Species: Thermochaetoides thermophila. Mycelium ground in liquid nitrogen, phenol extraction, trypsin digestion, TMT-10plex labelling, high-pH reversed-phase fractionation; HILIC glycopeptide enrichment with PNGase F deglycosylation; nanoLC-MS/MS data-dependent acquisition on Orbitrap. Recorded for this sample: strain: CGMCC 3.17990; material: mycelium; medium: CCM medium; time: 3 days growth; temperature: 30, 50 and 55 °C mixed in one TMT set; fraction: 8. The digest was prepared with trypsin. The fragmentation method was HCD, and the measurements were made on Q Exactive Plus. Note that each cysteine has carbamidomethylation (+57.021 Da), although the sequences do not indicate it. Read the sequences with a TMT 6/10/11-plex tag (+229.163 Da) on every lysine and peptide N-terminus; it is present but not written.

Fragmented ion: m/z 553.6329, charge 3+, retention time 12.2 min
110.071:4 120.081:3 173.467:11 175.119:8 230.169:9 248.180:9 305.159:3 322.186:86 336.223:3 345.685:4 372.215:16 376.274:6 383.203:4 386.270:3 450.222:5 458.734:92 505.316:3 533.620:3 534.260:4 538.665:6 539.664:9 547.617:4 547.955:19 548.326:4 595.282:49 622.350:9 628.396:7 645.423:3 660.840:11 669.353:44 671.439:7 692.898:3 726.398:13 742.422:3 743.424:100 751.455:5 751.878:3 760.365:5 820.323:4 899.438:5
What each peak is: 120.081 [imm F] | 175.119 [y1] | 230.169 [intact tag] | 305.159 [y2-NH3] | 322.186 [y2] | 345.685 [y5 2+] | 372.215 [b4 2+] | 383.203 [internal PER] | 386.270 [b1] | 450.222 [y7-NH3 2+] | 458.734 [y7 2+] | 534.260 [y4] | 547.955 [parent-NH3 3+] | 595.282 [internal PERPD] | 628.396 [b3] | 660.840 [b9-NH3 2+] | 669.353 [b9 2+] | 726.398 [b4-NH3] | 743.424 [b4] | 899.438 [y7-NH3]
Call: RLEDPERPDFR
Confidence: 99%
Precursor mass error: +1.8 ppm
Bond coverage: 7 of 10
Species: Chaetomium thermophilum